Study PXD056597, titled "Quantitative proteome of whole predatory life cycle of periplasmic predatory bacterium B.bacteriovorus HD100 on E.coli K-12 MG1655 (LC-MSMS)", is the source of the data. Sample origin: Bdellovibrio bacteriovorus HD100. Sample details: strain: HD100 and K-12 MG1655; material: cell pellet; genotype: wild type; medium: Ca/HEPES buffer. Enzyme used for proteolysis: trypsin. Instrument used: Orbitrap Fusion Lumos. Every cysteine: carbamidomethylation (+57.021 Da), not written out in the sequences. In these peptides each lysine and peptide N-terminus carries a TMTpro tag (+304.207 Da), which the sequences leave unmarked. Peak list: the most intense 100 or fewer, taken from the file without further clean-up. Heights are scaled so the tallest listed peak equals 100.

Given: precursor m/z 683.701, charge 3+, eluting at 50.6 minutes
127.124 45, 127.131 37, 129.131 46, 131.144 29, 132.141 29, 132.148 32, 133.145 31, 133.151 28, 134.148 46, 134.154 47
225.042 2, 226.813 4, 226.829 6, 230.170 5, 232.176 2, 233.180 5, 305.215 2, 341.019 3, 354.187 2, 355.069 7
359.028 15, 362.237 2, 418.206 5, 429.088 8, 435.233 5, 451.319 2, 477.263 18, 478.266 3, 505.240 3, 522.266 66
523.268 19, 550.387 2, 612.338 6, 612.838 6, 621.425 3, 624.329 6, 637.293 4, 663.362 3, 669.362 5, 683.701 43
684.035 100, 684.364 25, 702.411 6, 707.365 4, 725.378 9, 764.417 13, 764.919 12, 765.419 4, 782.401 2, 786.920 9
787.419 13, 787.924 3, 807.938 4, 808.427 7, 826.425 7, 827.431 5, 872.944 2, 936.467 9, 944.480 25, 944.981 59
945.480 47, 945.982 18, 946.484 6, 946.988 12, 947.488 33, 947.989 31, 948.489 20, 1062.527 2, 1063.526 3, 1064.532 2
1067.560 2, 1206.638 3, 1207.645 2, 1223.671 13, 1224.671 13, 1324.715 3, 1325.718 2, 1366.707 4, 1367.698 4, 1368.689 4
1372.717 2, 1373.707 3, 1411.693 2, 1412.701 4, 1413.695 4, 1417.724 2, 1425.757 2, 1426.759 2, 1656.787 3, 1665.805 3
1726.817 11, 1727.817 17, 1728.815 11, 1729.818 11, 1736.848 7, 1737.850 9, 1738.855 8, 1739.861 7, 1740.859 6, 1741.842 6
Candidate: GDFTTPGKDSPYR (confidence 0.99)
Mods: only the fixed ones; Molecular formula: C79[13C]14H143N19[15N]4O28; Calculated mass: 2048.0824 Da; From protein: Glutamine--tRNA ligase (glnS, Q6MN89); Species: Bdellovibrio bacteriovorus
Explained peaks: 127.124 = reporter ion, 127.131 = reporter ion, 129.131 = reporter ion, 131.144 = reporter ion, 132.141 = reporter ion, 132.148 = reporter ion, 133.145 = reporter ion, 133.151 = reporter ion, 134.148 = reporter ion, 134.154 = reporter ion, 305.215 = intact tag, 362.237 = b(1), 418.206 = y(3)-17, 435.233 = y(3), 477.263 = b(2), 478.266 = b(2) isotope, 505.240 = y(4)-17, 522.266 = y(4), 523.268 = y(4) isotope, 612.338 = y(8)^2, 612.838 = y(8)^2 isotope, 624.329 = b(3), 637.293 = y(5), 683.701 = precursor^3, 684.035 = precursor^3 isotope, 684.364 = precursor^3 2nd isotope, 702.411 = int PGKD, 707.365 = b(4)-18, 725.378 = b(4), 764.417 = b(9)^2, 764.919 = b(9)^2 isotope, 765.419 = b(9)^2 2nd isotope, 786.920 = y(11)^2, 787.419 = y(11)^2 isotope, 787.924 = y(11)^2 2nd isotope, 807.938 = b(10)^2, 826.425 = b(5), 827.431 = b(5) isotope, 1206.638 = y(8)-17, 1207.645 = y(8)-17 isotope, 1223.671 = y(8), 1224.671 = y(8) isotope, 1324.715 = y(9), 1325.718 = y(9) isotope, 1425.757 = y(10), 1426.759 = y(10) isotope